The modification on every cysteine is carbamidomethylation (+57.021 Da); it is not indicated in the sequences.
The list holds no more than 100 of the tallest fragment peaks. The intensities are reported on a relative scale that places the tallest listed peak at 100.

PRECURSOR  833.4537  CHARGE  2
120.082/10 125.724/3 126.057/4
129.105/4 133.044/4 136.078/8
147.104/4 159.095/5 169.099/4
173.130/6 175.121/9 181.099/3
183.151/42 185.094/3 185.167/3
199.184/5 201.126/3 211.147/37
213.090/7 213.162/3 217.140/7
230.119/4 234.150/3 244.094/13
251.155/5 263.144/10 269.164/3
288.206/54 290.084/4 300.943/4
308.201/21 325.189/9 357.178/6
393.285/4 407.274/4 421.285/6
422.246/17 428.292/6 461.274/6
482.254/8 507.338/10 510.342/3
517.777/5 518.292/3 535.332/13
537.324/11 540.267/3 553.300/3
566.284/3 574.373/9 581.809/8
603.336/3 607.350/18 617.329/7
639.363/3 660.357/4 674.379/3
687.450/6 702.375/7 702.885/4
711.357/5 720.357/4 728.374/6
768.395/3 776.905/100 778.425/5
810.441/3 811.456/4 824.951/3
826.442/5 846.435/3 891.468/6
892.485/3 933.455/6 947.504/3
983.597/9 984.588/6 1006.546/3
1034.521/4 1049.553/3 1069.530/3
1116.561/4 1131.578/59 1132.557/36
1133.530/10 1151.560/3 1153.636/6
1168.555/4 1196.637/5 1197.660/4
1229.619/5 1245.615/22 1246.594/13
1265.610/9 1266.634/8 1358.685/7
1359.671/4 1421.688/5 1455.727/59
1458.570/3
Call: LPPLNPTSWWADLR
How sure: 0.99
PTMs: none
Elemental formula: C79H116N20O20
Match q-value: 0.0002
Protein: Protein spinster homolog 1 (SPNS1, Q9H2V7)
Position in protein: 252-265
Taxon: Homo sapiens
Assigned peaks:
175.121 y1
288.206 y2
660.357 y5
846.435 y6
933.455 y7
1034.521 y8
1131.578 y9
566.284 y9(2+)
1245.615 y10
1358.685 y11
1455.727 y12
728.374 y12(2+)
776.905 y13(2+)
211.147 b2
308.201 b3
421.285 b4
535.332 b5
1006.546 b9
768.395 y13-NH3(2+)
518.292 b5-NH3
183.151 a2
507.338 a5
824.951 p-NH3(2+)
325.189 PLN internal
422.246 PPLN internal
159.095 immonium W

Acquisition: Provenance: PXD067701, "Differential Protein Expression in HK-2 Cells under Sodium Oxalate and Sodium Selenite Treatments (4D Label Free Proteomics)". The sample was prepared from Homo sapiens. Experimental condition: strain: HK-2; material: cells. Digestion was done with trypsin. Instrument: Q Exactive (fragmentation by HCD).